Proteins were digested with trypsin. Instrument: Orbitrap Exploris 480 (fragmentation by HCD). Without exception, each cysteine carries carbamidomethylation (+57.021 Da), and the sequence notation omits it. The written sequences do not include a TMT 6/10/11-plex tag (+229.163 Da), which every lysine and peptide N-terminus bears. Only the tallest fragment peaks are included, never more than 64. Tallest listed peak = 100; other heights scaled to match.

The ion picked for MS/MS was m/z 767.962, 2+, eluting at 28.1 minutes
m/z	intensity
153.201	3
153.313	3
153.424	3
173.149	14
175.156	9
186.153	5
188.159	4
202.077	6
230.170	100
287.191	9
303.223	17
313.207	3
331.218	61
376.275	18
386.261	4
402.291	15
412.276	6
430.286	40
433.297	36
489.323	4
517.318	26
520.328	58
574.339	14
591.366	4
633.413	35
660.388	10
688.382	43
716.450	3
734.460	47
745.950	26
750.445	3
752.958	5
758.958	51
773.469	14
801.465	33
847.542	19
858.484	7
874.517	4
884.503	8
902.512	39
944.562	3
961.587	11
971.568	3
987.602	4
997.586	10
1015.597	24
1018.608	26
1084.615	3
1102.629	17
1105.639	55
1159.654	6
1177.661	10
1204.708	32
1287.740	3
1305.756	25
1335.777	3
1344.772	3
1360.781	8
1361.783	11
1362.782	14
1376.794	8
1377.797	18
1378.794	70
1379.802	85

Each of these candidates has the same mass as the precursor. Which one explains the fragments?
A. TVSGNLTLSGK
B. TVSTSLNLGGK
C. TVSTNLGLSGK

A

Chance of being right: 0.99
Labelled peaks: 376.275 = y1, 433.297 = y2, 520.328 = y3, 633.413 = y4, 734.460 = y5, 847.542 = y6, 961.587 = y7, 1018.608 = y8, 1105.639 = y9, 1204.708 = y10, 331.218 = b1, 430.286 = b2, 517.318 = b3, 574.339 = b4, 688.382 = b5, 801.465 = b6, 902.512 = b7, 1015.597 = b8, 1102.629 = b9, 1159.654 = b10, 716.450 = y5-H2O, 944.562 = y7-NH3, 412.276 = b2-H2O, 884.503 = b7-H2O, 997.586 = b8-H2O, 1084.615 = b9-H2O, 303.223 = a1, 402.291 = a2, 489.323 = a3, 660.388 = a5, 773.469 = a6, 874.517 = a7, 987.602 = a8, 758.958 = prec-H2O²⁺, 230.170 = tag ion